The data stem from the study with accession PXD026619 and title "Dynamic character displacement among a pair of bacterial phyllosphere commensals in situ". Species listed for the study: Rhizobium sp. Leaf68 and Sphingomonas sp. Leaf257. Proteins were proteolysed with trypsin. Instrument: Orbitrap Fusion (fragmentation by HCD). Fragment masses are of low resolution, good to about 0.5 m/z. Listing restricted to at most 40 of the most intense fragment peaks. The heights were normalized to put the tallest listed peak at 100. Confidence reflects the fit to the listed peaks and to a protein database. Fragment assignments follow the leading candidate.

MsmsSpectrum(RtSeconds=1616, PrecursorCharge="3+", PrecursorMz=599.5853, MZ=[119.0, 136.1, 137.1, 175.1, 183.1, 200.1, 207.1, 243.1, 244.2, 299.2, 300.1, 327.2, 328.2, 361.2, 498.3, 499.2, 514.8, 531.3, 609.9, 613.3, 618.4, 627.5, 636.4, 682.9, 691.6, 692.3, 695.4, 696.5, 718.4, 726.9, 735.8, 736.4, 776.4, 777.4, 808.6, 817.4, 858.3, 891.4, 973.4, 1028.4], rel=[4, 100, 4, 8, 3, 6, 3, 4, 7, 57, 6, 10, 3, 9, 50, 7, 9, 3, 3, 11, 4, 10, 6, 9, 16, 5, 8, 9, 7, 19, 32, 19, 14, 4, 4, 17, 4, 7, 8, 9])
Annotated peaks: 175.1 (y1 +R) | 361.2 (y2 +W) | 498.3 (y3 +H) | 613.3 (y4 +N[+0.9840]) | 776.4 (y5 +Y) | 891.4 (y6 +D) | 1028.4 (y7 +H) | 514.8 (y7²⁺) | 735.8 (y11²⁺) | 817.4 (y12²⁺ +Y) | 327.2 (b2 +YY) | 627.5 (y9-H2O²⁺) | 726.9 (y11-H2O²⁺) | 299.2 (a2) | 136.1 (Imm-Y) | 499.2 (y3 isotope) | 777.4 (y5 isotope)
Potential peptides:
- YYAQQDHDYN[+0.9840]HWR [95%]
Mods: deamidation on N10 | Molecular formula: C81H101N23O25 | Calculated monoisotopic mass: 1795.7339 Da | Mass error: +0.1 ppm | Cleavages seen: 9 of 12 | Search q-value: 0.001 | Residues the ladder does not order: A3-D6